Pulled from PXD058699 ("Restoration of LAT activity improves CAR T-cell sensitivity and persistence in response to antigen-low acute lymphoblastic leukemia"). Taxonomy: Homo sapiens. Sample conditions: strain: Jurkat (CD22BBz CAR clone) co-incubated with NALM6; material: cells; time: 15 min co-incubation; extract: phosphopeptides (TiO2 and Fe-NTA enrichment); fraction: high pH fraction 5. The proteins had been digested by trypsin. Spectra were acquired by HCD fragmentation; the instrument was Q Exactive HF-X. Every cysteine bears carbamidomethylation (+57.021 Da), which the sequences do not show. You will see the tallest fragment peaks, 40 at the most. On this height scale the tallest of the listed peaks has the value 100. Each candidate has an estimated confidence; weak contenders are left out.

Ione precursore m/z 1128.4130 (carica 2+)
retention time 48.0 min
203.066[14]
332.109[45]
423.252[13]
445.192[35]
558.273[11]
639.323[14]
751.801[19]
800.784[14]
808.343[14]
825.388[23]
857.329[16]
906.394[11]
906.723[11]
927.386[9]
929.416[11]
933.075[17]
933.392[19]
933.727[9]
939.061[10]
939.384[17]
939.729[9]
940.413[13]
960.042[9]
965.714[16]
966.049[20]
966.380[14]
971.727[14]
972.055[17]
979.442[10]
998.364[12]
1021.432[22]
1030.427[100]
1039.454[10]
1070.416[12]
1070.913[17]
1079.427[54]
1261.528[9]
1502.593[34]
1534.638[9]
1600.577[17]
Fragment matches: 1079.427 -> precursor-H3PO4++, 332.109 -> b_3, 445.192 -> b_4, 825.388 -> y_8, 1600.577 -> y_15-H3PO4, 857.329 -> y_16-H3PO4++, 639.323 -> y_6, 800.784 -> y_15-H3PO4++, 203.066 -> b_2, 423.252 -> y_4, 940.413 -> y_9, 558.273 -> b_5, 1261.528 -> y_12-H3PO4
Putative IDs:
1. SDELLGS[Phospho]DDS[Phospho]HDGESESNAK[Label:2H(4)]: probable, 90%
PTMs: phosphorylation on S7, phosphorylation on S10 and a SILAC label on K20
Formula: C81H124[2H]4N24O47P2
Calculated mass: 2254.8090 Da
Mass error: +1.1 ppm
Explained intensity: 37%
Cleavages seen: 8 of 19
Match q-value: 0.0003
From protein: Breast cancer type 1 susceptibility protein (BRCA1, P38398)
Location: 389-408
Organism: Homo sapiens
Residues the ladder does not order: S1-D2, G6-H11, G13-E14, S15-E16, S17-K20